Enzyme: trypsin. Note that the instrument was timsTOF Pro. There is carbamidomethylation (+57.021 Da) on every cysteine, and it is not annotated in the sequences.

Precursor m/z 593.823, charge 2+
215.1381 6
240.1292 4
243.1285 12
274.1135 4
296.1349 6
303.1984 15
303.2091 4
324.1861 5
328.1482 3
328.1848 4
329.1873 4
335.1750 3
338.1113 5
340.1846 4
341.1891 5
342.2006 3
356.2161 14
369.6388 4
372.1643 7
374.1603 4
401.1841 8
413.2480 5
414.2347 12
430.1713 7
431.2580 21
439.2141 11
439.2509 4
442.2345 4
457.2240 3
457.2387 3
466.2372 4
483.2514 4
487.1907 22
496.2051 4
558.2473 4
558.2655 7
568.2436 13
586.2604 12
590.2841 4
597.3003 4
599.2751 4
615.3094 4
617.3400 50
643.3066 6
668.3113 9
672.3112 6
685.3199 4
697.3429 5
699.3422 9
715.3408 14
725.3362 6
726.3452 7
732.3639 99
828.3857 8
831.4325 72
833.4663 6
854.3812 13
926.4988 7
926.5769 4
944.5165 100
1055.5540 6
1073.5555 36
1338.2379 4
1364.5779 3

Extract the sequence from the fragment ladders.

Taking the precursor at m/z 593.823 with its charge of 2+, we get a neutral mass of 1185.631 Da.

y-ion series, C-terminus onward, starting at 19.018 (water plus a proton):
y(n) 303.1984: +284.1806 = possibly K + R
y(n) 431.2580: +128.0596 = Q
y(n) 617.3400: +186.0820 = W
y(n) 732.3639: +115.0239 = D
y(n) 831.4325: +99.0686 = V
y(n) 944.5165: +113.0840 = L/I
y(n) 1073.5555: +129.0390 = E
Delta (MH+ - last y): 113.08 = L/I

Putting the steps together: LELVDWQ{284.1806}. This is not a full sequence. Read L as L or I.

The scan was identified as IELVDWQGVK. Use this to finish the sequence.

The gap of 284.1806 is GVK, calculated 284.185.
The whole peptide comes to 1185.639 Da, against 1185.631 measured.

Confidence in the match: firm
Matched peaks:
303.1984 y3+
431.2580 y4+
617.3400 y5+
732.3639 y6+
831.4325 y7+
944.5165 y8+
1073.5555 y9+
356.2161 b3+
413.2480 y4-H2O+
414.2347 y4-NH3+
715.3408 y6-NH3+
926.4988 y8-H2O+
1055.5540 y9-H2O+
215.1381 a2+
328.1848 int(LVD)
342.2006 int(ELV)
372.1643 int(WQG)
430.1713 int(DWQ)
457.2240 int(ELVD)
487.1907 int(DWQG)
Likely interfering peptide: THGICVGEPLEVIVQK (3+), giving b3+ 296.1349, b6+ 668.3113, b7+ 725.3362, b8+ 854.3812